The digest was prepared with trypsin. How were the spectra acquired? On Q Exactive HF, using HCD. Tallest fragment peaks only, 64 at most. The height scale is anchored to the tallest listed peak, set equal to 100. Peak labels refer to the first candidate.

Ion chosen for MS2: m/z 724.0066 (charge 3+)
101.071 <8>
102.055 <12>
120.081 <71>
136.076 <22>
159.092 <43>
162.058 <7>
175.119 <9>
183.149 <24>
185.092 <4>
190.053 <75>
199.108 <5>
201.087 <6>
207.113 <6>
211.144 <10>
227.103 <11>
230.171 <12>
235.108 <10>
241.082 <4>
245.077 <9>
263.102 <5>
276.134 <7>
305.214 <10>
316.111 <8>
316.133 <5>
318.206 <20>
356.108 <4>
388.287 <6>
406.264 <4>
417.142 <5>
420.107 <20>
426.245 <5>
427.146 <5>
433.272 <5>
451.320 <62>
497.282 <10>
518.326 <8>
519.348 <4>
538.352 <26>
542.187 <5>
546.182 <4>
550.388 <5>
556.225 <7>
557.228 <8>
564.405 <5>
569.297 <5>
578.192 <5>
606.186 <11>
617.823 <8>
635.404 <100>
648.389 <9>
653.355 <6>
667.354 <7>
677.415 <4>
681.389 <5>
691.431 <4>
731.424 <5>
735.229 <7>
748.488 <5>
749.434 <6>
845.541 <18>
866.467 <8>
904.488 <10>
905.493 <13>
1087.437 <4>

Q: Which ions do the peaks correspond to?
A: 451.320 [y1 +K(tmtpro)] | 538.352 [y2 +S] | 635.404 [y3 +P] | 318.206 [y3^2] | 748.488 [y4 +L] | 845.541 [y5 +P] | 190.053 [b1 +(ac)-M(ox)] | 420.107 [b3 +DD] | 606.186 [b4 +W] | 735.229 [b5 +E] | 241.082 [b2-64] | 356.108 [b3-64] | 542.187 [b4-64] | 162.058 [a1] | 578.192 [a4] | 183.149 [internal PL-28] | 185.092 [internal PS] | 201.087 [internal EA] | 211.144 [internal PL] | 235.108 [internal DF-28] | 245.077 [internal ED] | 263.102 [internal DF] | 276.134 [internal FQ] | 316.111 [internal AED] | 417.142 [internal DDW] | 546.182 [internal DDWE] | 101.071 [immonium Q] | 102.055 [immonium E] | 120.081 [immonium F] | 159.092 [immonium W] | 305.214 [cleaved tag]

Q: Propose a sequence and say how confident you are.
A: (ac)-M(ox)DDWEAEDFQPLPSK(tmtpro) (secure, 99%)
Further peaks fit a co-eluting peptide: (tmtpro)-TLETFWDDEDDAPGPR, 3+, precursor 723.34. Ions: 175.119 [y1] | 426.245 [y4] | 497.282 [y5] | 519.348 [b2] | 648.389 [b3] | 749.434 [b4]